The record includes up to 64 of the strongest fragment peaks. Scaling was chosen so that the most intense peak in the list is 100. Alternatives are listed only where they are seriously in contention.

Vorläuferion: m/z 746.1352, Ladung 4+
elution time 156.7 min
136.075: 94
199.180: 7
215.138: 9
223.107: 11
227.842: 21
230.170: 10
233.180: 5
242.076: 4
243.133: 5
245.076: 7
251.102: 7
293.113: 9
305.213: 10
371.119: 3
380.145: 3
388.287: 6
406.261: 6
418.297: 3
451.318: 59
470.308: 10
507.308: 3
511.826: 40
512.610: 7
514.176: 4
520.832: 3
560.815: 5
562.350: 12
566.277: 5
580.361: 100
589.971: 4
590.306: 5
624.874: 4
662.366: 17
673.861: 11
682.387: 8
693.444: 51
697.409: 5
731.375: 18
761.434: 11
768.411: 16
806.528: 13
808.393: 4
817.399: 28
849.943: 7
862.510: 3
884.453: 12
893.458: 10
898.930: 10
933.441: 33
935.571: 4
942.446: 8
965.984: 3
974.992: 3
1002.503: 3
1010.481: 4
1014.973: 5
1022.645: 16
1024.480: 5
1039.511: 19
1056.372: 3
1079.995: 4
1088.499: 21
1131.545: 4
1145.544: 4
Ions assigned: y1 +K[+304.2071] 451.318, y2 +E 580.361, y3 +I 693.444, y4 +I 806.528, y5 +E 935.571, b1 +[+304.2071]-T 406.261, b2 +T 507.308, b3²⁺ +K[+304.2071] 470.308, b4²⁺ +T[+79.9663] 560.815, b6²⁺ +PE 673.861, b7²⁺ +D 731.375, b9²⁺ +GD 817.399, b10²⁺ +Y 898.930, b11²⁺ +S 942.446, b13²⁺ +YE 1088.499, y2-H2O 562.350, b4-H3PO4 1022.645, b4-H3PO4²⁺ 511.826, b6-H3PO4²⁺ 624.874, b7-H3PO4²⁺ 682.387, b9-H3PO4²⁺ 768.411, b9-H2O²⁺ 808.393, b10-H3PO4²⁺ 849.943, b11-H3PO4²⁺ 893.458, b11-H2O²⁺ 933.441, b12-H3PO4²⁺ 974.992, b12-H2O²⁺ 1014.973, b13-H3PO4²⁺ 1039.511, b13-NH3²⁺ 1079.995, int EI-CO 215.138, int YS-CO 223.107, int EI 243.133, int ED 245.076, int YS 251.102, int YE 293.113, int SYE 380.145, int PEDGD 514.176, imm(Y) 136.075, intact tag 305.213
Assignment: [+304.2071]-TTK[+304.2071]T[+79.9663]PEDGDYSYEIIEK[+304.2071] (prob. 99%)
Calculated monoisotopic mass: 2980.5140 Da | Precursor error: -0.8 ppm | Bonds covered: 14 of 16 | Protein: Microtubule-associated protein 1B (MAP1B, P46821) | Protein's organism: Homo sapiens | Precursor neutral mass: 2980.512 Da | Order not shown by the fragments: P5-E6, G8-D9

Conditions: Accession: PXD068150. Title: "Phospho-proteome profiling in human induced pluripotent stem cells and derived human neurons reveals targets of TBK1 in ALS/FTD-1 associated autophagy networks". The sample under study is from Homo sapiens. Conditions of this sample: method: TMTpro 18-plex, Orbitrap HCD MS2. Enzyme: trypsin. The method of fragmentation was HCD.